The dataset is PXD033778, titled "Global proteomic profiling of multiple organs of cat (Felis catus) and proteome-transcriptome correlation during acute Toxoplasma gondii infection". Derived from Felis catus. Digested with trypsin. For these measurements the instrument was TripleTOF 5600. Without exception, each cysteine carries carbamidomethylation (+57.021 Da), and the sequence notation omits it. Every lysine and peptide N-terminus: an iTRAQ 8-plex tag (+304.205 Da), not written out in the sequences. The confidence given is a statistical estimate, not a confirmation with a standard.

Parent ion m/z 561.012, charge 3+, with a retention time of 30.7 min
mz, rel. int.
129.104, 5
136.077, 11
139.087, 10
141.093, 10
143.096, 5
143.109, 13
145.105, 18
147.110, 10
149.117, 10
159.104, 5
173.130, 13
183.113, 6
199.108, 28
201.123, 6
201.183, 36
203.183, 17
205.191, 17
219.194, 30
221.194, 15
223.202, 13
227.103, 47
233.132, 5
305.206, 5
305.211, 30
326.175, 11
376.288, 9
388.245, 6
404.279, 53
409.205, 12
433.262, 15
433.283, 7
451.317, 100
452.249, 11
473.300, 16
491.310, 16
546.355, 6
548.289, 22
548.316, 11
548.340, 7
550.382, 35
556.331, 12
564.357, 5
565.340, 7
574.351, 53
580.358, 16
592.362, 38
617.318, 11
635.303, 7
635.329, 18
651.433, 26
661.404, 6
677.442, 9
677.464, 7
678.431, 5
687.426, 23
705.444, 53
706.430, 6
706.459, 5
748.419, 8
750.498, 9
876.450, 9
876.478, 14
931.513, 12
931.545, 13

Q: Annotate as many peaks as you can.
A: int(VT-CO) at 173.130 | int(VT-H2O) at 183.113 | int(PE-CO) at 199.108 | int(VT) at 201.123 | int(PE) at 227.103 | cleaved tag at 305.211 | a1 at 376.288 | b1 at 404.279 | y1 at 451.317 | b2-H2O at 473.300 | b2 at 491.310 | y2 at 550.382 | a3 at 564.357 | b3-H2O at 574.351 | b3 at 592.362 | y3 at 651.433 | b4-H2O at 687.426 | b4 at 705.444 | y4 at 750.498 | b6 at 931.545

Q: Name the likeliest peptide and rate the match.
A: VSTLPEVTVK, probability 0.99

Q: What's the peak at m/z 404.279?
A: The signal at m/z 404.279 is annotated b1: the first residue (V), charge 1+.

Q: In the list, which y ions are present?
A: y1, y2, y3 and y4.

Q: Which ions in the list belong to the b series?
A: b1, b2, b3, b4 and b6.

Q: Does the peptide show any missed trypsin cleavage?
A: Count: 0.